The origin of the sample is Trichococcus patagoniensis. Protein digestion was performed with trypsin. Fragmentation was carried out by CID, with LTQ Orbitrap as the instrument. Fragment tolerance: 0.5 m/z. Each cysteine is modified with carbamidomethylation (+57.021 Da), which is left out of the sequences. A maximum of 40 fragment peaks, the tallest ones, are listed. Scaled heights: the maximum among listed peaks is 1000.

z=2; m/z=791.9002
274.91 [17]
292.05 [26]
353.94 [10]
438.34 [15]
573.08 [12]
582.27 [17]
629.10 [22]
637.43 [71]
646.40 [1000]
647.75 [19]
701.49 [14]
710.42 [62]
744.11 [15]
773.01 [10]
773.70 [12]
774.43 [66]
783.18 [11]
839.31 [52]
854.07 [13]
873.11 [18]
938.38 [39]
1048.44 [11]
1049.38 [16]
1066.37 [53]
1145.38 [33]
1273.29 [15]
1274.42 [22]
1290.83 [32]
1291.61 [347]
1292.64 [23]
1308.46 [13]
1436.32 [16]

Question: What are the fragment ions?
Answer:
646.40: y11^2
1291.61: y11
637.43: y11-H2O^2
1066.37: y9
839.31: y7
938.38: y8
1145.38: b10
292.05: b2
1292.64: y11 13C
1274.42: y11-NH3
1308.46: b11

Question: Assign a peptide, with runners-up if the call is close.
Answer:
  YQPQQVESGKYQK, probability 0.99

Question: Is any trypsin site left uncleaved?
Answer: The number of missed sites is 1: after K10.

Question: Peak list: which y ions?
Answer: y7, y8, y9 and y11.

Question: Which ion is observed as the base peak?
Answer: You are looking at y11^2 at m/z 646.40, which corresponds to the last 11 residues (PQQVESGKYQK), charge 2+.

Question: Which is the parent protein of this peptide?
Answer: Valine--tRNA ligase (valS, A0A2T5IR62), residues 11 to 23.